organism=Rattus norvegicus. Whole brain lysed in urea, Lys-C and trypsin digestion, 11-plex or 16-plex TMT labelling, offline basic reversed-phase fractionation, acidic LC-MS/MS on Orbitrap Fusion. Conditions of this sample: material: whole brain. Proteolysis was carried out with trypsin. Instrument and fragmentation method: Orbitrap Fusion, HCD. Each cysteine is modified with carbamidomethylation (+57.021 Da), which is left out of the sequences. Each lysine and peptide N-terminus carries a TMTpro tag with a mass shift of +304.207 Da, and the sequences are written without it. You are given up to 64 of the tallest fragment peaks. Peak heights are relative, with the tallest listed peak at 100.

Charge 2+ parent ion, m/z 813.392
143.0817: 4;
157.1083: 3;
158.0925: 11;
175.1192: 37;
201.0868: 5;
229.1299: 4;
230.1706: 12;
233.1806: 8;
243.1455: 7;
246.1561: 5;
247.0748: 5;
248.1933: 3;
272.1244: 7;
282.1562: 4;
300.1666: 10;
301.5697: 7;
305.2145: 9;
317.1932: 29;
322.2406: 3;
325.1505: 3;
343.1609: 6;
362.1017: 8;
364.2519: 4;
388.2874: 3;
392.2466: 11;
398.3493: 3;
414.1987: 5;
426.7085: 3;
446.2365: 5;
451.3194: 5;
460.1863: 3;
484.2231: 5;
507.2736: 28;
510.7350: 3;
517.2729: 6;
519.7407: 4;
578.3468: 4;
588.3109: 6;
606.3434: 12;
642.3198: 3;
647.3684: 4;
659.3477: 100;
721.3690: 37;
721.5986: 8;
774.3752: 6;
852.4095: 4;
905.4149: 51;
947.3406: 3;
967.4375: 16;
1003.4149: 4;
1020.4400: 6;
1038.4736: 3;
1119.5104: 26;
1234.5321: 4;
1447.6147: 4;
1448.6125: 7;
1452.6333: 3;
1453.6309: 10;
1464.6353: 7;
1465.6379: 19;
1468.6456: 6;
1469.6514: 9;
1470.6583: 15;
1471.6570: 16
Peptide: SDVDMDAAAEAAR
Confidence in the match: very high
Competing matches: none
Modifications: only the fixed ones
Formula: C59[13C]7H109N17[15N]2O26S
Explained intensity: 71%
Cleavages seen: 12 of 12
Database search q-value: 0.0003
Taxon: Rattus norvegicus
Observed mass: 1624.769 Da
Residues the ladder does not order: none
Ions assigned: 143.0817 internal AA | 157.1083 y1-H2O | 158.0925 y1-NH3 | 175.1192 y1 | 201.0868 internal AE | 229.1299 y2-NH3 | 246.1561 y2 | 247.0748 internal DM | 272.1244 internal AAE | 300.1666 y3-NH3 | 305.2145 intact tag | 317.1932 y3 | 343.1609 internal AAAE | 362.1017 internal DMD | 364.2519 a1 | 392.2466 b1 | 446.2365 y4 | 507.2736 b2 | 517.2729 y5 | 578.3468 a3 | 588.3109 y6 | 606.3434 b3 | 642.3198 y7-NH3 | 659.3477 y7 | 721.3690 b4 | 774.3752 y8 | 852.4095 b5 | 905.4149 y9 | 967.4375 b6 | 1003.4149 y10-NH3 | 1020.4400 y10 | 1038.4736 b7 | 1119.5104 y11 | 1234.5321 y12